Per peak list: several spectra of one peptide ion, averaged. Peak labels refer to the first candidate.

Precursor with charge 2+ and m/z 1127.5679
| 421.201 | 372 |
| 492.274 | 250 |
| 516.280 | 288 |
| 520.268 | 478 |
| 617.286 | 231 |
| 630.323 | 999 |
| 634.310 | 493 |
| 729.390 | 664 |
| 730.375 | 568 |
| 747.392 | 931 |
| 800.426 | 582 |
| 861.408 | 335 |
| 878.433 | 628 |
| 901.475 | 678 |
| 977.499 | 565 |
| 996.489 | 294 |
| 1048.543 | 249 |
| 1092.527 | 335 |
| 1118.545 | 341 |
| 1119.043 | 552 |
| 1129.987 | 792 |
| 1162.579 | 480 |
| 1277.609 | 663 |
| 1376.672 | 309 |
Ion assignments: 421.201 = b4+ | 492.274 = a5+ | 516.280 = y4+ | 520.268 = b5+ | 617.286 = b6-NH3+ | 630.323 = y5+ | 634.310 = b6+ | 729.390 = y6+ | 730.375 = b7-NH3+ | 747.392 = b7+ | 800.426 = y7+ | 861.408 = b8-NH3+ | 878.433 = b8+ | 901.475 = y8+ | 977.499 = b9+ | 996.489 = y19++ | 1048.543 = y9+ | 1092.527 = b10+ | 1118.545 = precursor-H2O++ | 1119.043 = precursor-NH3++ | 1162.579 = y11+ | 1277.609 = y12+ | 1376.672 = y13+
Sequence: YVSAVNLMVDGGFTAVNNNLR
Posterior probability: 99%
Competing matches: nothing close
Modifications: none; Elemental formula: C98H156N28O31S

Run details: Sample origin: Zea mays. Peptides were fragmented with CID.